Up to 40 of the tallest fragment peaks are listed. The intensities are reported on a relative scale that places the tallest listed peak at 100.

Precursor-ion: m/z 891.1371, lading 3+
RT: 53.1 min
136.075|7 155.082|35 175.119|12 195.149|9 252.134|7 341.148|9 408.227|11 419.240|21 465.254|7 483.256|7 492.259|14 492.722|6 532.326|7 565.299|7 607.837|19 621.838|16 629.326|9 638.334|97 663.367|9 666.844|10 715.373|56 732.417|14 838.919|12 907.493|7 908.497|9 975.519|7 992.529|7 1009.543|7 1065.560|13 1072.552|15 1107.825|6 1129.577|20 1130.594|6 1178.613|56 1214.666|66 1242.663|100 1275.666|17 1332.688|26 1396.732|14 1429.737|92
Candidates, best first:
#1 GPPGRPGLPGADGLPGPPGTM(ox)LMLPFR	50%
#2 GPPGRPGLPGADGLPGPP(ox)GTMLMLPFR	45%
Positional isomers that this scan does not fully resolve.
Neutral mass: 2670.389 Da
Fragment ions (first sequence):
175.119 y1
419.240 y3
532.326 y4
663.367 y5
1178.613 y10
1275.666 y11
638.334 y11++
1332.688 y12
666.844 y12++
1429.737 y13
715.373 y13++
155.082 b2
252.134 b3
465.254 b5
732.417 b8
1072.552 b12
1129.577 b13
565.299 b13++
1242.663 b14
621.838 b14++
1396.732 b16
629.326 y11-H2O++
1214.666 a14
341.148 internal-PGAD

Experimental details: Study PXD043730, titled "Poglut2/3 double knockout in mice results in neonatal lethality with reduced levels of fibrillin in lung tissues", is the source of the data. This one is from Mus musculus. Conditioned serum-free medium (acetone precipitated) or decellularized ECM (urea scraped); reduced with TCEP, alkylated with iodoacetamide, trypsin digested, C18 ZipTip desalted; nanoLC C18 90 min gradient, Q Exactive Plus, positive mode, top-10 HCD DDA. Proteins were digested with trypsin. Fragmentation method: HCD.